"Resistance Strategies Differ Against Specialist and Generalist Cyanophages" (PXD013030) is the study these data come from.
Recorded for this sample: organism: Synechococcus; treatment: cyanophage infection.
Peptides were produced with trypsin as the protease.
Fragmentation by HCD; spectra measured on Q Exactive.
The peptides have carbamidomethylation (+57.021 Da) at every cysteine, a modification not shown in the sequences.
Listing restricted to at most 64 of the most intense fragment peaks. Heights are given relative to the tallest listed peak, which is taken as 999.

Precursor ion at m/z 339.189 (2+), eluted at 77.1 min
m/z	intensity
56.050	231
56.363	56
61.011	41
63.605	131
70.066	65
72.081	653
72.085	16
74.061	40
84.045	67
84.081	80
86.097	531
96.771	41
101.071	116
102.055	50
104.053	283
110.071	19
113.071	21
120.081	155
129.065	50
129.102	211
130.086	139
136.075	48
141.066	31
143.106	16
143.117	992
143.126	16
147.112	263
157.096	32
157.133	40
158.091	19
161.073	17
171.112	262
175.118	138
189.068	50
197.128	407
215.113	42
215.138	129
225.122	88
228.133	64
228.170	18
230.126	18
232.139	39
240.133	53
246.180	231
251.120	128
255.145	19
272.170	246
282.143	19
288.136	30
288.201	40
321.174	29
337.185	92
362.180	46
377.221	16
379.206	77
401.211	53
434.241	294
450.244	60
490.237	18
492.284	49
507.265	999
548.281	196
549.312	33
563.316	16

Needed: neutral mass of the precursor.
With 1.00728 as the proton mass, (m/z − 1.00728) × 2 = 676.363 Da.

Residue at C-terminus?
Arginine, R.

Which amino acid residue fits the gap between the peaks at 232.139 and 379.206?
Measured gap 147.067 versus residue mass 147.068: a match to phenylalanine (F).

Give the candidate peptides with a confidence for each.
AVGAFGR (99%)

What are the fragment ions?
175.118 is y1, 232.139 is y2, 379.206 is y3, 450.244 is y4, 507.265 is y5, 171.112 is b2, 228.133 is b3, 158.091 is y1-NH3, 215.113 is y2-NH3, 362.180 is y3-NH3, 490.237 is y5-NH3, 143.117 is a2, 101.071 is internal GA-CO, 129.065 is internal GA, 129.102 is internal VG-CO, 157.096 is internal VG, 72.081 is Imm-V, 120.081 is Imm-F

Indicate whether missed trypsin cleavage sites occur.
Zero missed sites.

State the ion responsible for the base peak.
The ion y5 accounts for m/z 507.265: the last 5 residues (GAFGR), charge 1+.